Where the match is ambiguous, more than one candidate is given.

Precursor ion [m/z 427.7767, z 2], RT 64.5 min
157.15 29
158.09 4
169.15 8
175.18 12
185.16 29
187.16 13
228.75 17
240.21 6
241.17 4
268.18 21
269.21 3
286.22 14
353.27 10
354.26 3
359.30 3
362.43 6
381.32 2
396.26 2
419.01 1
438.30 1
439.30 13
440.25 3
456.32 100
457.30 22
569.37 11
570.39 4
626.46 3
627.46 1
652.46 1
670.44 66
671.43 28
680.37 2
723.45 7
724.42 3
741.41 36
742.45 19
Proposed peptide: IATIPALR
How sure: 99%
Close rivals: nothing close
Chemical formula: C39H71N11O10; Monoisotopic mass: 853.5385 Da; Intensity explained: 88%; Cleavages seen: 6 of 7; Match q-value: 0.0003; Protein: Vitellogenin 2 (vtg2, Q1MTC4); Residues the ladder does not order: A6-L7
Explained peaks:
157.15 29 a2 or y1-H2O
158.09 4 ?
169.15 8 ?
175.18 12 y1
185.16 29 b2
187.16 13 ?
228.75 17 y4^2
240.21 6 ?
241.17 4 ?
268.18 21 b3-H2O
269.21 3 ?
286.22 14 b3
353.27 10 ?
354.26 3 ?
359.30 3 y3
362.43 6 y7-H2O^2
381.32 2 b4-H2O
396.26 2 ?
419.01 1 ?
438.30 1 y4-H2O
439.30 13 y4-NH3
440.25 3 y4-NH3 M+1
456.32 100 y4
457.30 22 y4 M+1
569.37 11 y5
570.39 4 y5 M+1
626.46 3 ?
627.46 1 ?
652.46 1 ?
670.44 66 y6
671.43 28 y6 M+1
680.37 2 b7
723.45 7 y7-H2O
724.42 3 ?
741.41 36 y7
742.45 19 y7 M+1

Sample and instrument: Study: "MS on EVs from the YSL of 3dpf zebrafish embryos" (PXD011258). Sample from Danio rerio. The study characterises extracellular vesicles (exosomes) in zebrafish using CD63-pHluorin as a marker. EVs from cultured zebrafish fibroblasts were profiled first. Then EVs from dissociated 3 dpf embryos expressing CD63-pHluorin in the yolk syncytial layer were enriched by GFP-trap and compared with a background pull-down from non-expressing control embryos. The sample: material: extracellular vesicles. Proteolysis was carried out with trypsin. Mass spectrometer: LTQ Orbitrap. Fragmentation method: HCD. Expect fragment mass errors of up to 0.5 m/z.